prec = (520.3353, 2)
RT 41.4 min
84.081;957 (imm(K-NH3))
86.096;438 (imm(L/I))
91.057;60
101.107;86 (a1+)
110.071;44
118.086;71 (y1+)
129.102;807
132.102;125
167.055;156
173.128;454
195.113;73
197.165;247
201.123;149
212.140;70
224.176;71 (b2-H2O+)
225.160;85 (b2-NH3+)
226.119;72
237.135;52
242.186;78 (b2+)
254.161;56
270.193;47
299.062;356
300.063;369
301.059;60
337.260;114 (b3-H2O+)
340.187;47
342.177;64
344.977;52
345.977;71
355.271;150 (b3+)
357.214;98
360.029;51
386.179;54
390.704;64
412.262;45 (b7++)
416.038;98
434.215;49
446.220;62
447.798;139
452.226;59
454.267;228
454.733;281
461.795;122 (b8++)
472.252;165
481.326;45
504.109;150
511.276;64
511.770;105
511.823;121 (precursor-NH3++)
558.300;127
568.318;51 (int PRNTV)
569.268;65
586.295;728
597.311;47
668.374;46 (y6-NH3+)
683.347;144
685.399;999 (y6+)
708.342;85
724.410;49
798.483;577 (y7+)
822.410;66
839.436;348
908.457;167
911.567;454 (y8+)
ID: KLIPRNTVV (98%)
Formula: C47H86N14O12; Precursor mass error: +1.0 ppm; Explained intensity: 39%; Residues the ladder does not order: P4-T7

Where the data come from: Sample source (organism): Homo sapiens. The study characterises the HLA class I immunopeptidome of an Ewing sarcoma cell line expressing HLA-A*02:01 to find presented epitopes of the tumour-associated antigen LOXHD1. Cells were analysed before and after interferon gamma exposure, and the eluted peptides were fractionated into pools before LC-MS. Take into account that no protease digestion was applied to these peptides. Instrument: Orbitrap Fusion (fragmentation by HCD).